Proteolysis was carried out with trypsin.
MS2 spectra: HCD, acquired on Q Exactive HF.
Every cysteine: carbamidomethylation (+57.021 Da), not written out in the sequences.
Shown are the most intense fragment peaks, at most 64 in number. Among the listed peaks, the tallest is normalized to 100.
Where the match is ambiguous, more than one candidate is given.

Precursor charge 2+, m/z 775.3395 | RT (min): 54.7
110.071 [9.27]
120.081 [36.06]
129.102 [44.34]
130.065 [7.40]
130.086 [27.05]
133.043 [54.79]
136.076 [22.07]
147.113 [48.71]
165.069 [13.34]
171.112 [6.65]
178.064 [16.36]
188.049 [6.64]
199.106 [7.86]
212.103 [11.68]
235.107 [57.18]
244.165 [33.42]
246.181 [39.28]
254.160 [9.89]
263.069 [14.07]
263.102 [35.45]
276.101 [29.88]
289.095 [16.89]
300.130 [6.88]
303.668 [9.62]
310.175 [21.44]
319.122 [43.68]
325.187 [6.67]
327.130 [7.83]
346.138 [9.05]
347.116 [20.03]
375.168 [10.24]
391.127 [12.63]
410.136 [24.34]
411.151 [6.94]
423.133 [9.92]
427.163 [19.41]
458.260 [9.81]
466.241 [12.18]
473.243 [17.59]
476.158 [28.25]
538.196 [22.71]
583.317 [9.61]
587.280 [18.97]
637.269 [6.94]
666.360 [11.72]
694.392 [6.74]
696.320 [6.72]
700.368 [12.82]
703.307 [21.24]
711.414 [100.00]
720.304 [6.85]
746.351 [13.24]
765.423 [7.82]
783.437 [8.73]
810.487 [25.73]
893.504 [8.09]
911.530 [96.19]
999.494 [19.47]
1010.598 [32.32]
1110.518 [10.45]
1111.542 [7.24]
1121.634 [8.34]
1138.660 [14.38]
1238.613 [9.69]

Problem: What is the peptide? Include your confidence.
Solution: DFCQGNQLNYYK [99%]

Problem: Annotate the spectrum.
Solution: 235.107 [a2], 133.043 [imm(C(cam))], 147.113 [y1], 129.102 [y1-H2O], 120.081 [imm(F)], 263.102 [b2], 130.086 [y1-NH3], 136.076 [imm(Y)], 310.175 [y2], 999.494 [y8], 587.280 [y4], 473.243 [y3], 700.368 [y5], 1110.518 [y9-NH3], 423.133 [b3], 300.130 [int(QGN)]

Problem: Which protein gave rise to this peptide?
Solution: Endoribonuclease Dicer (DICER1, Q9UPY3, Homo sapiens), residues 1195 to 1206.

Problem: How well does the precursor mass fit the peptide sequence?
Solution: Calculated m/z: 775.3406; error: -1.5 ppm.

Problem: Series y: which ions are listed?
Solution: y1, y2, y3, y4, y5 and y8.